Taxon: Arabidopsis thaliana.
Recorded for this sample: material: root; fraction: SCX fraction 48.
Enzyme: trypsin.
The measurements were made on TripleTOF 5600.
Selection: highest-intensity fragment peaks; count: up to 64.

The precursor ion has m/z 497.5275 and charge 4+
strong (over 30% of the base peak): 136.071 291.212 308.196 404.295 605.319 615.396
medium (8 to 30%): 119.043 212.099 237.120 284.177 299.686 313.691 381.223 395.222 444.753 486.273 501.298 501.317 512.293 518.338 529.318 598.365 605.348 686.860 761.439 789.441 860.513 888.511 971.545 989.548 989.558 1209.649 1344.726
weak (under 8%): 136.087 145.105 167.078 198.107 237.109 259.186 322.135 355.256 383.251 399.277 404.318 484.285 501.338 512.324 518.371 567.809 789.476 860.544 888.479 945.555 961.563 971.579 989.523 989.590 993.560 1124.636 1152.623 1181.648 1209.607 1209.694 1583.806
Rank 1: [iTRAQ4plex]-RVEPYVTYGYPNLK[iTRAQ4plex] (99%)
Molecular formula: C88[13C]6H143N21[15N]2O24
Theoretical neutral mass: 1986.0818 Da
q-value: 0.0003
Peaks accounted for: 291.212 y1; 299.686 y4-NH3^2; 308.196 y4^2; 313.691 b4^2; 381.223 y5-NH3^2; 383.251 b2-NH3; 395.222 b5^2; 404.295 y2; 444.753 b6^2; 486.273 b7-H2O^2; 501.317 a3; 512.293 b3-NH3; 518.338 y3; 529.318 b3; 567.809 b8-H2O^2; 598.365 y4-NH3; 605.319 b9^2; 615.396 y4; 686.860 b10^2; 761.439 y5-NH3; 789.441 b5; 860.513 a6; 888.511 b6; 961.563 a7; 971.545 b7-H2O; 989.558 b7; 1152.623 b8; 1181.648 y9-NH3; 1209.649 b9; 1583.806 b12